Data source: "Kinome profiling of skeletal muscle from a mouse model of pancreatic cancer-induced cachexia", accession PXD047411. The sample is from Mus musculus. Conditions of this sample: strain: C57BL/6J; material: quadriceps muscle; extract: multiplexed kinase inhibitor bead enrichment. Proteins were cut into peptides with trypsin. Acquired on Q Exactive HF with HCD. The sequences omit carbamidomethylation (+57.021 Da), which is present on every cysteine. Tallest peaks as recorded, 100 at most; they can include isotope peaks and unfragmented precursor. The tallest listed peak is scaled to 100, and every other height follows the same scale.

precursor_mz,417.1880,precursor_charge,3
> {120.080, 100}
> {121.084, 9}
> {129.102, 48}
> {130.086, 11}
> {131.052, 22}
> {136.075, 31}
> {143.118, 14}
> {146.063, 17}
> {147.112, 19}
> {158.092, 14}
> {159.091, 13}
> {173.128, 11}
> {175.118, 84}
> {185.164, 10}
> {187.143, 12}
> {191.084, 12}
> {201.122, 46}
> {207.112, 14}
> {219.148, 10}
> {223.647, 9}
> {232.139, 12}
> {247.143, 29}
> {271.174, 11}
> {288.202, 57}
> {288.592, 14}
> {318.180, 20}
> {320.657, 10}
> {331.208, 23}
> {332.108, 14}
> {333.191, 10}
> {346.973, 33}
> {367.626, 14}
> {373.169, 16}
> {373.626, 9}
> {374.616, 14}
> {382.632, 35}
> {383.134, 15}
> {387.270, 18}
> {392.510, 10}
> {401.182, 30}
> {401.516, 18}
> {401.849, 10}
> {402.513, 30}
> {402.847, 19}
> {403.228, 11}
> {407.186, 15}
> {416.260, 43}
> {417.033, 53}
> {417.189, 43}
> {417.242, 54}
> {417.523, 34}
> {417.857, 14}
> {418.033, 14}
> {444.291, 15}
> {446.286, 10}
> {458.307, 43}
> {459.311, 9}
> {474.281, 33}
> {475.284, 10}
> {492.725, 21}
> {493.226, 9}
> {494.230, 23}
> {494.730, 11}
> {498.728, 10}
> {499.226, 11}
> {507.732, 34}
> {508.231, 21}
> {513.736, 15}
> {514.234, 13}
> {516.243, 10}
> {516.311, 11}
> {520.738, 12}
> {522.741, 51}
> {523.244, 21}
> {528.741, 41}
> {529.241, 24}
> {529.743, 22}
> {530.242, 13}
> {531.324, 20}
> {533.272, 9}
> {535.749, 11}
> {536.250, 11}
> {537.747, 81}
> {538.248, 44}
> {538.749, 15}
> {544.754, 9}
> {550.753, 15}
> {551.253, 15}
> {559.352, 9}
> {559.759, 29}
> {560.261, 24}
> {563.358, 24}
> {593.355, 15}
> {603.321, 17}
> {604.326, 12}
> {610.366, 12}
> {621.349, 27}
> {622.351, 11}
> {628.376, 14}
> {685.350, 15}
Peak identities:
175.118 → y1 +R
288.202 → y2 +L
387.270 → y3 +V
458.307 → y4 +A
559.352 → y5 +T
407.186 → y7^2 +E(+37.95)S
516.243 → y9^2 +FA
559.759 → y10^2 +S
158.092 → y1-17
271.174 → y2-17
628.376 → y6-18
507.732 → y9-17^2
550.753 → y10-18^2
191.084 → a2
417.189 → parent^3
120.080 → immonium F
121.084 → immonium F isotope
417.523 → parent^3 isotope
417.857 → parent^3 2nd isotope
459.311 → y4 isotope
508.231 → y9-17^2 isotope
551.253 → y10-18^2 isotope
560.261 → y10^2 isotope
Peptide call: MSFAESTAVLR with a calcium ion in place of two protons (+37.947 Da); the site is not settled 0.90
Species: Mus musculus